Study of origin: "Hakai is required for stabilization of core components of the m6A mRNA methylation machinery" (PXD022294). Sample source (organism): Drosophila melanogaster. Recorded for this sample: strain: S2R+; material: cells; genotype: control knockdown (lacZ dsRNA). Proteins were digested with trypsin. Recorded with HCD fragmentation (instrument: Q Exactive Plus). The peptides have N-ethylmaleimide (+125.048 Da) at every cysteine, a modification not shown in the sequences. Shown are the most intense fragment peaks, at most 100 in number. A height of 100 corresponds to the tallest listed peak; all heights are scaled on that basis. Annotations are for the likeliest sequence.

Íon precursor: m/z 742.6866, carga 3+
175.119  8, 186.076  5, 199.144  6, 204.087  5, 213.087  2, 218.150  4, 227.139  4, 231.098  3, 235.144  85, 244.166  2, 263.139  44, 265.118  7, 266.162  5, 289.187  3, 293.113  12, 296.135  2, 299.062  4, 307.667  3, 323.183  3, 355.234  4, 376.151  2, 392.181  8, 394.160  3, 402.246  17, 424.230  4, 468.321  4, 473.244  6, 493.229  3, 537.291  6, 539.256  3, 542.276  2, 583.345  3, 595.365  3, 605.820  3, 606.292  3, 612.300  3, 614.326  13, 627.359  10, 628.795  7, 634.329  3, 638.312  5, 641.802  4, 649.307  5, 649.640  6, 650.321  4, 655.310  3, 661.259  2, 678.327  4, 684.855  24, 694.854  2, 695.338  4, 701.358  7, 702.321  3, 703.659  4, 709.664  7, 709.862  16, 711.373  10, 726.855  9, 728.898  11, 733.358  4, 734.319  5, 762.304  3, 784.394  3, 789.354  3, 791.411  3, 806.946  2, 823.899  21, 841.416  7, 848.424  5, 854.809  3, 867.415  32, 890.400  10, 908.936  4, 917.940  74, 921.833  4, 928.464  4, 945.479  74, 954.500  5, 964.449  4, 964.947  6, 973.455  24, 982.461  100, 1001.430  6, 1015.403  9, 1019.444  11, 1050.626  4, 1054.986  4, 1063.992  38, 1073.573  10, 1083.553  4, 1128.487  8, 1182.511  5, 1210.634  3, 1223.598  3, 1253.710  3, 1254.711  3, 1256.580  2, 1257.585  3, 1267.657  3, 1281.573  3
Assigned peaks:
175.119 y1
213.087 int PD
231.098 int ET
235.144 a2
263.139 b2
265.118 int YE-CO
266.162 int HK
293.113 int YE
296.135 int TGH
307.667 y5²⁺
323.183 int GHK
376.151 int YET-H2O
392.181 b3
394.160 int YET
402.246 y3
424.230 int TGHK
473.244 y8²⁺
493.229 b4
537.291 y9²⁺
605.820 y10²⁺
612.300 y16³⁺
614.326 y5
634.329 y11²⁺
655.310 y17³⁺
684.855 y12²⁺
701.358 y6
709.664 y18³⁺
733.358 y13-H2O²⁺
823.899 y14²⁺
848.424 y7
867.415 y15²⁺
908.936 y16-H2O²⁺
917.940 y16²⁺
945.479 y8
973.455 y17-H2O²⁺
982.461 y17²⁺
1054.986 y18-H2O²⁺
1063.992 y18²⁺
1073.573 y9
1210.634 y10
1267.657 y11
1281.573 b11
First choice: VYETSYDTGHKPFSPDLNR [99%]
Mods: none | Elemental formula: C99H144N26O33 | Theoretical neutral mass: 2225.0389 Da | Precursor error: -0.4 ppm | Backbone bonds with an ion: 15 of 18 | Precursor neutral mass: 2225.038 Da
Another precursor seems to contribute: SVLEEHIEGGM[+15.9949]LR (2+), giving y6 678.327, b6 695.338, y7 791.411, y8 928.464